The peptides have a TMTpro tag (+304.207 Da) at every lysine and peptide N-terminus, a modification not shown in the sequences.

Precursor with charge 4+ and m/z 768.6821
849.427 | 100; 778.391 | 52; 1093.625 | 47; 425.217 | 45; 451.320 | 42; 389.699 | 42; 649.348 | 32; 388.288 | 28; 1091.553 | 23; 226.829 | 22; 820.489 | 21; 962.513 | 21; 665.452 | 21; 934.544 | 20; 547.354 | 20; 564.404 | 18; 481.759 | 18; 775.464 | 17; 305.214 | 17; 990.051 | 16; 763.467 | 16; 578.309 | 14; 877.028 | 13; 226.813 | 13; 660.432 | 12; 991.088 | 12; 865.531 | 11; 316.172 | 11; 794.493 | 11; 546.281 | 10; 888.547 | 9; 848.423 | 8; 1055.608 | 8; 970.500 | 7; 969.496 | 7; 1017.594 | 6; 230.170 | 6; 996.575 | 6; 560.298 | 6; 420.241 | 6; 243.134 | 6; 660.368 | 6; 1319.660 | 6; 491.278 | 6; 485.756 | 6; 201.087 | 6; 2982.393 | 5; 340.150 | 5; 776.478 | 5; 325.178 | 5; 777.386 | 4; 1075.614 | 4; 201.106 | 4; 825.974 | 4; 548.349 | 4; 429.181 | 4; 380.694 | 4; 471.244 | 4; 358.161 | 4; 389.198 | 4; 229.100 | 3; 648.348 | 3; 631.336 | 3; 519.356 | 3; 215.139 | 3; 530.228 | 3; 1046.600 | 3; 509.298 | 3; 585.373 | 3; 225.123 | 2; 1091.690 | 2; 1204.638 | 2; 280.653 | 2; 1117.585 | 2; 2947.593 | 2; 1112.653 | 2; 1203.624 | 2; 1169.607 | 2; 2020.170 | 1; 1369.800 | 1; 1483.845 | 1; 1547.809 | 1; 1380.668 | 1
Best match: DASAEAIEIDLNKPMAETLK (0.99)
PTMs: only the fixed ones
Molecular formula: C116[13C]21H230N26[15N]6O43S
Theoretical neutral mass: 3070.7042 Da
Explained intensity: 69%
Bonds covered: 19 of 19
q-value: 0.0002
Neutral mass: 3070.699 Da
Ion assignments:
AE internal	201.087
PM-CO internal	201.106
TL internal	215.139
IE-H2O internal	225.123
PM internal	229.100
IE internal	243.134
cleaved tag	305.214
EID-H2O internal	340.150
EID internal	358.161
b_1	420.241
PMAE internal	429.181
y_1	451.320
IEID internal	471.244
b_2	491.278
NK-CO internal	519.356
PMAET internal	530.228
NK internal	547.354
b_3-H2O	560.298
y_2	564.404
b_3	578.309
b_4-H2O	631.336
b_4	649.348
LNK internal	660.432
y_3	665.452
y_8++	763.467
DLNK internal	775.464
y_4-H2O	776.478
b_5	778.391
y_4	794.493
y_9++	820.489
b_6	849.427
y_5	865.531
y_10++	877.028
y_11++	934.544
b_7	962.513
b_13++	990.051
y_12++	991.088
y_6	996.575
y_13-H2O++	1046.600
y_13++	1055.608
y_7-H2O	1075.614
b_8	1091.553
y_7	1093.625
b_9	1204.638
b_10	1319.660

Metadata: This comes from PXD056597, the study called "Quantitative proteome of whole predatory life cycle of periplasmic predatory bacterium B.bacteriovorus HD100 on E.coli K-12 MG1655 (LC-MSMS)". Organism of origin: Bdellovibrio bacteriovorus HD100. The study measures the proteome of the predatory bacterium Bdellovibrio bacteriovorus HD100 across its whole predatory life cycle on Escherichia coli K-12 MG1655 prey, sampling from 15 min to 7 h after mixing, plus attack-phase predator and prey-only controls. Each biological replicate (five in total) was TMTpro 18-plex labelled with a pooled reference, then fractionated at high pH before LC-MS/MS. Sample conditions: strain: HD100 and K-12 MG1655; material: cell pellet; genotype: wild type; medium: Ca/HEPES buffer. The proteins had been digested by trypsin. The measurements were made on Orbitrap Fusion Lumos.